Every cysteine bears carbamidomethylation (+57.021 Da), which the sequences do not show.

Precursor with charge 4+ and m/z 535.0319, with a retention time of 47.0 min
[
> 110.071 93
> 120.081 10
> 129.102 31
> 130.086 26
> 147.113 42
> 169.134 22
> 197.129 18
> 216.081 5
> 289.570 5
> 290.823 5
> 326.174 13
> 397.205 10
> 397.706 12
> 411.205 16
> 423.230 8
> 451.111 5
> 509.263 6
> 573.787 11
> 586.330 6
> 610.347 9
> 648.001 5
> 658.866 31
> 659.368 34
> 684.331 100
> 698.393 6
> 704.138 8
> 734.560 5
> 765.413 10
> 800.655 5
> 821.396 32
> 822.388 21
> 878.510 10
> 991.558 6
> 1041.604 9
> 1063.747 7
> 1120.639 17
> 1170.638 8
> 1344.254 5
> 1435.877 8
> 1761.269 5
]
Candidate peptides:
1) [+42.0106]-RLEAGDHPVELLARDFEK (confidence 0.90)
Modified residues: acetylation on the N-terminus; Monoisotopic mass: 2136.0964 Da; Precursor error: +1.0 ppm; Share of listed intensity explained: 74%; Cleavages seen: 7 of 17; From protein: SPARC (SPARC, P09486); Residues: 205-222; Species: Homo sapiens; Neutral mass: 2136.098 Da; Order not fixed by the main ion series: R1-D6, L11-D15, F16-E17
Annotated peaks: 147.113 = y1, 423.230 = y3, 991.558 = y8, 610.347 = y10++, 658.866 = y11++, 684.331 = b6, 821.396 = b7, 411.205 = b7++, 509.263 = b9++, 573.787 = b10++, 129.102 = y1-H2O, 130.086 = y1-NH3, 169.134 = internal PV-CO, 197.129 = internal PV, 326.174 = internal PVE, 110.071 = imm H, 120.081 = imm F, 659.368 = y11++ isotope

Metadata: Taxonomy: Homo sapiens. The peptides result from digestion with trypsin. For these spectra the fragmentation method was HCD.